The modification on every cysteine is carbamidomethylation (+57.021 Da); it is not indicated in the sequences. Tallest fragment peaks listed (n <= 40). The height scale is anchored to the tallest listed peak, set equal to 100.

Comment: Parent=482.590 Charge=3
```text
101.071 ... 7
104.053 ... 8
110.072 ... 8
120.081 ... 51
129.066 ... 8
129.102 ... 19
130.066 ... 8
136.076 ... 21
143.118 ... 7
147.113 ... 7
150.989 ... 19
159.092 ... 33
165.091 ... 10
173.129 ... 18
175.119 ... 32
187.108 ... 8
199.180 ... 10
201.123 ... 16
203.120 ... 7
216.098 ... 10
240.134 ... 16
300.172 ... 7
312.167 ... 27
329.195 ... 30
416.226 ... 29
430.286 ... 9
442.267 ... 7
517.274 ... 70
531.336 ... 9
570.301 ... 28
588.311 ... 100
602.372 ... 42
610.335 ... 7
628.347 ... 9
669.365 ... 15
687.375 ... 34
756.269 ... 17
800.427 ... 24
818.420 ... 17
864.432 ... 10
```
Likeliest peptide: AGSLLWMVATSPGR
ID confidence: 99%
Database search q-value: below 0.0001
From protein: SUN domain-containing protein 2 (SUN2, Q9UH99)
Residues: 162-175
Order taken from the database: A1-G2, P12-G13
Ions assigned:
175.119 → y1
329.195 → y3
416.226 → y4
517.274 → y5
588.311 → y6
687.375 → y7
818.420 → y8
129.066 → b2
216.098 → b3
442.267 → b5
628.347 → b6
312.167 → y3-17
570.301 → y6-18
669.365 → y7-18
610.335 → b6-18
101.071 → a2
173.129 → int(SL-28)
201.123 → int(SL)
300.172 → int(LW)
104.053 → imm M
159.092 → imm W

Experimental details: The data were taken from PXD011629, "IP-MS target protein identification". Recorded for this sample: material: SDS-PAGE gel band of immunoprecipitate; treatment: immunoprecipitation with monoclonal antibody; extract: antibody pull-down, in-gel digest. For digestion, trypsin was used. Fragmentation used: HCD.